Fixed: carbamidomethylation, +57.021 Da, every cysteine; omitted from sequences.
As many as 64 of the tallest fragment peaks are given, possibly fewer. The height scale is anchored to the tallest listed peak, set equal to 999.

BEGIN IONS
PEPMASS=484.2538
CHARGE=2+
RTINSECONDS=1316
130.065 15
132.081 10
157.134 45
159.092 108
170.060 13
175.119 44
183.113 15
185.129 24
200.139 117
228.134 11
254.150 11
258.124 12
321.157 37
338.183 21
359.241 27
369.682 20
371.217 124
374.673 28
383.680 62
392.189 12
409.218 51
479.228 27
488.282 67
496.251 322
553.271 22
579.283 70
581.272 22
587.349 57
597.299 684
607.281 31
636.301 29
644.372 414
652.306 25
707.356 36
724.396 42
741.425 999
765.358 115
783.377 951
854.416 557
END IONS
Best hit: LAWTSAYR
Estimated confidence: 0.99
Runners-up: none in contention
Molecular formula: C45H66N12O12; Precursor error: +0.8 ppm; Share of listed intensity explained: 57%; Protein match: TRASH domain-containing protein (PPAR00522_LOCUS21984, A0A6U0ZKF8); Precursor neutral mass: 966.493 Da; Order taken from the database: none
Ion assignments:
157.134 a2
159.092 W immonium
175.119 y1
185.129 b2
258.124 int AW
321.157 y2-NH3
338.183 y2
383.680 y6-NH3^2+
392.189 y6^2+
409.218 y3
479.228 y4-NH3
496.251 y4
579.283 y5-H2O
597.299 y5
783.377 y6
854.416 y7

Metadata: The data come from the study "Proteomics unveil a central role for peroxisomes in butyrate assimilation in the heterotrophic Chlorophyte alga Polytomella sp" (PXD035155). Species: Polytomella sp. SAG 198.80. Experimental condition: strain: SAG 198.80; material: cells; medium: HBP medium with butyrate (1 gC/L); time: exponential growth phase. Digestion enzyme: trypsin. The mass spectrometer used for acquisition was Q Exactive HF.